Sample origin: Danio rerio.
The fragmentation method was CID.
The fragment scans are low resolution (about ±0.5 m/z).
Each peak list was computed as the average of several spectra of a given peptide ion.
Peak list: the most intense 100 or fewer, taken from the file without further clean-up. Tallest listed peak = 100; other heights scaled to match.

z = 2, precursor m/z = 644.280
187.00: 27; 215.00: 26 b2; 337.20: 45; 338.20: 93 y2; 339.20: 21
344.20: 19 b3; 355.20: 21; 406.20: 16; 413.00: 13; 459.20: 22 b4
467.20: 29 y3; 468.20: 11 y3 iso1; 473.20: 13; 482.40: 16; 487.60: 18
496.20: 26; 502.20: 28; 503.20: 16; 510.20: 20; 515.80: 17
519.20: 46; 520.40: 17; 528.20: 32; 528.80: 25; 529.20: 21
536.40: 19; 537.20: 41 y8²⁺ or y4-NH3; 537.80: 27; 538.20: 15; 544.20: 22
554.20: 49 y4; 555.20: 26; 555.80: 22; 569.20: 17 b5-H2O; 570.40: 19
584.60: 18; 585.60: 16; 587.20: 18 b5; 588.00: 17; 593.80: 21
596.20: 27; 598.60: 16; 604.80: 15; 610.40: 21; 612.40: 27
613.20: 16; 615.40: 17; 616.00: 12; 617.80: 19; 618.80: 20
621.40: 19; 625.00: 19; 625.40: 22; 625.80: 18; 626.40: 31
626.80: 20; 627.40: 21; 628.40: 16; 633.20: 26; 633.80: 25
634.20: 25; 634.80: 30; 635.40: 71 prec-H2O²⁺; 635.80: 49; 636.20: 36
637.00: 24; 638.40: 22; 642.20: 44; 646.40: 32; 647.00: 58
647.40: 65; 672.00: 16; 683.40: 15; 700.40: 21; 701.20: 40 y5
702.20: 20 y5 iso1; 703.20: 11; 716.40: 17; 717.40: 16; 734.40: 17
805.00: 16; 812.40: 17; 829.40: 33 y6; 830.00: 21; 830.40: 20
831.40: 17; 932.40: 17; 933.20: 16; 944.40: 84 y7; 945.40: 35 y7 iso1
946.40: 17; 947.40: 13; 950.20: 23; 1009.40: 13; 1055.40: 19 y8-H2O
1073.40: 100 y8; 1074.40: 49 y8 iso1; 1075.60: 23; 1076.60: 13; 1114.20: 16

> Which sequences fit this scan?
TLEDQM(ox)SEYR
Estimated confidence: 99%
Other candidates: none found

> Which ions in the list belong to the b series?
b2, b3, b4 and b5.

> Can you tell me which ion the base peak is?
The ion y8 accounts for m/z 1073.40: the last 8 residues (EDQMSEYR), charge 1+.

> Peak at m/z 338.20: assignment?
What appears at m/z 338.20 is y2, namely the last 2 residues (YR), charge 1+.

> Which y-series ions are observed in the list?
y2, y3, y4, y5, y6, y7 and y8.